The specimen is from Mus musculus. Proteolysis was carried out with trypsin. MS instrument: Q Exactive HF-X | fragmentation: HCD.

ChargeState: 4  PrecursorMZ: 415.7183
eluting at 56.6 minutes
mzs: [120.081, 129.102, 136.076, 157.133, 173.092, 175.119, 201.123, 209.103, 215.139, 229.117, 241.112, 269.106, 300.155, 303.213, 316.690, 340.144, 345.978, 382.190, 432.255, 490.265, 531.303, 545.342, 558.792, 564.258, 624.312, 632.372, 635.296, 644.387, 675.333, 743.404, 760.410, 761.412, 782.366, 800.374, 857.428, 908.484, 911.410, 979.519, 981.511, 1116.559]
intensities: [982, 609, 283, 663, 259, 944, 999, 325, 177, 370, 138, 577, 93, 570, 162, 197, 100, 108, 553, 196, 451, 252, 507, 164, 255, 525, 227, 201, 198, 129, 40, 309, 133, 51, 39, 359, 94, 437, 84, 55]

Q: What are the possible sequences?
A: VEAIMHAFESLEKR (confidence 0.99)

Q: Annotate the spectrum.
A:
  120.081 imm F
  175.119 y1
  201.123 a2
  209.103 int(HA)
  229.117 b2
  241.112 int(MH-CO)
  269.106 int(MH)
  300.155 b3
  303.213 y2
  316.690 y5(2+)
  340.144 int(MHA)
  382.190 int(IMH)
  432.255 y3
  490.265 y8(2+)
  545.342 y4
  558.792 y9(2+)
  624.312 y10(2+)
  632.372 y5
  743.404 y6-H2O
  761.412 y6
  908.484 y7
  979.519 y8

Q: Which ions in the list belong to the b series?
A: b2 and b3.

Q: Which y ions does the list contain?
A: y1, y2, y3, y4, y5, y6, y7, y8, y9 and y10.